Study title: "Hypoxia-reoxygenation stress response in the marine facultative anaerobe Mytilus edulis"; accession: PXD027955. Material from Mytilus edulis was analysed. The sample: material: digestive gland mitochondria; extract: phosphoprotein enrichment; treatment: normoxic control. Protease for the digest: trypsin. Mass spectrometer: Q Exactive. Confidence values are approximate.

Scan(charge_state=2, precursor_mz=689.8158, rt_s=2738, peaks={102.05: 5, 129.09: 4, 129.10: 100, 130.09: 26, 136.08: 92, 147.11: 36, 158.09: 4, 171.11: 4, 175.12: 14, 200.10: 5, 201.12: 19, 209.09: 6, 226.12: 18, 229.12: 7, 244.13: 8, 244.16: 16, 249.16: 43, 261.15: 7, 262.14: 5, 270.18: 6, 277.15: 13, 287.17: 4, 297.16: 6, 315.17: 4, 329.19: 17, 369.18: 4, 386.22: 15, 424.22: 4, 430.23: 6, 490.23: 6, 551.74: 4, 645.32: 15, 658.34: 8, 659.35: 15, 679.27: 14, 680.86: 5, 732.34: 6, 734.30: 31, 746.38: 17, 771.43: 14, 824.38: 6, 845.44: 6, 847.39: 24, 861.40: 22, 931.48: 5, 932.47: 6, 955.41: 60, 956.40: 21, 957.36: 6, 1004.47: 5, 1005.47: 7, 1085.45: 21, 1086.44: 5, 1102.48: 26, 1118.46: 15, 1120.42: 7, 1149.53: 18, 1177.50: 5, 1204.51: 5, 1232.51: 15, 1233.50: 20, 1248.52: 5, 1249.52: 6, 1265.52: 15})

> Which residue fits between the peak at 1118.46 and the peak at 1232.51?
A difference of 114.05 is observed; it matches asparagine (N), residue mass 114.04.

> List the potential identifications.
LYYDREDYNK
How sure: near certain, 99%

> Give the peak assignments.
147.11 → y1
261.15 → y2
424.22 → y3
824.38 → y6
1102.48 → y8
551.74 → y8++
1265.52 → y9
277.15 → b2
955.41 → b7
1118.46 → b8
1232.51 → b9
129.10 → y1-H2O
130.09 → y1-NH3
244.13 → y2-NH3
1085.45 → y8-NH3
1248.52 → y9-NH3
249.16 → a2
102.05 → imm(E)
136.08 → imm(Y)
1233.50 → b9 iso1
1249.52 → y9-NH3 iso1

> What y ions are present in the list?
y1, y2, y3, y6, y8 and y9.